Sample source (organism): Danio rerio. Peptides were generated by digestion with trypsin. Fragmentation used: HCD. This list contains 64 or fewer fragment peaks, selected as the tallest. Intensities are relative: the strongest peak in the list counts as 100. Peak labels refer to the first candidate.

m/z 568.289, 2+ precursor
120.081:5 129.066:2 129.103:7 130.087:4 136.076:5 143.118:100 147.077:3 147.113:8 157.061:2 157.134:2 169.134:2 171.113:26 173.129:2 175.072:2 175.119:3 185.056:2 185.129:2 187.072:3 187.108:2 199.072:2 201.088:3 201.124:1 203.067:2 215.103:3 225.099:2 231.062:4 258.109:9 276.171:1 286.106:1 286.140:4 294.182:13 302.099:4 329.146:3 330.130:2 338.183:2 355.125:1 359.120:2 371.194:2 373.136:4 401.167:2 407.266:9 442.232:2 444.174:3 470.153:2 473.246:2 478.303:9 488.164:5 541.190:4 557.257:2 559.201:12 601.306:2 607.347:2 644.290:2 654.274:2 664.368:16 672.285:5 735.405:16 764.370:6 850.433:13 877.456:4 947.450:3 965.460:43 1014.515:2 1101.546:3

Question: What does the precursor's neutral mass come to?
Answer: 1134.563 Da = 2 × (m/z − 1.00728).

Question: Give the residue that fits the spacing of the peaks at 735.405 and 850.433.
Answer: They sit 115.028 apart, and that matches aspartate (D) (residue mass 115.027).

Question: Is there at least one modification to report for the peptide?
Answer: No modifications to list.

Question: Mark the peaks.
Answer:
y1: 147.113
y2: 294.182
y3: 407.266
y4: 478.303
y5: 607.347
y6: 664.368
y7: 735.405
y8: 850.433
y9: 965.460
b2: 171.113
b3: 286.140
b4: 401.167
y1-H2O: 129.103
y1-NH3: 130.087
y2-H2O: 276.171
y9-H2O: 947.450
a2: 143.118
internal AG: 129.066
internal AL-CO: 157.134
internal AL: 185.129
internal DA: 187.072
internal VD-CO: 187.108
internal EA: 201.088
internal DD-CO: 203.067
internal VD: 215.103
internal DD: 231.062
internal AGE: 258.109
internal DDA: 302.099
internal AGEA: 329.146
internal VDD: 330.130
internal DDAG: 359.120
internal GEAL: 371.194
internal DAGE: 373.136
immonium F: 120.081

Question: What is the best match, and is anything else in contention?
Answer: AVDDAGEALFK (confidence 99%)

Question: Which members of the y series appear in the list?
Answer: y1, y2, y3, y4, y5, y6, y7, y8 and y9.

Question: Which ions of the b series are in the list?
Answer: b2, b3 and b4.